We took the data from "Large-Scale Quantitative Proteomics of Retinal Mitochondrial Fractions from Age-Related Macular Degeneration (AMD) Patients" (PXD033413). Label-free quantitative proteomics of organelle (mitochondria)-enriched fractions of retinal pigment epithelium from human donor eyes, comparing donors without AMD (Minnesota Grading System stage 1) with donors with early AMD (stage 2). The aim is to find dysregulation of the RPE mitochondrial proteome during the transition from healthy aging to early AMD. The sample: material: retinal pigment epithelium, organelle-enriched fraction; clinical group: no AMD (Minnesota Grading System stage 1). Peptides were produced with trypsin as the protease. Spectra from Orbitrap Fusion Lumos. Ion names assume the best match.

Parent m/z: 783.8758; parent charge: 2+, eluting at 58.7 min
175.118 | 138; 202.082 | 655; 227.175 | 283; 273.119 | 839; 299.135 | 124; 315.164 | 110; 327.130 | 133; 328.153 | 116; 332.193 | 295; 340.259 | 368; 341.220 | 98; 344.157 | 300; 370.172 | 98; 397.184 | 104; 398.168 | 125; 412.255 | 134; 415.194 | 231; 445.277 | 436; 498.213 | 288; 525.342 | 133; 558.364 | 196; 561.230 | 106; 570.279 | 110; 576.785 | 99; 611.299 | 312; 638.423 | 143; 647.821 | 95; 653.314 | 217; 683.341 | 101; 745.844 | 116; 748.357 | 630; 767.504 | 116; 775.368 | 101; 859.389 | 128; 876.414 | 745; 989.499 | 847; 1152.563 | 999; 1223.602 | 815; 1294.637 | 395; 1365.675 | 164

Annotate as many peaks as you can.
y8	1152.56
y7	989.50
b3	273.12
y9	1223.60
y6	876.41
b2	202.08
y5	748.36
y10	1294.64
y4	611.30
b4	344.16
y3	498.21
b5	415.19
y11	1365.68
y1	175.12
b4-NH3	327.13
y6-NH3	859.39
b5-NH3	398.17
b6-NH3	561.23
b5-H2O	397.18
prec-NH3++	775.37
y11++	683.34
y8++	576.79
y10++	647.82

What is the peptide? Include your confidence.
SNAAAYLQHLC[Carbamidomethyl]YR
Confidence: near certain, 99%
Lower-ranked matches: n/a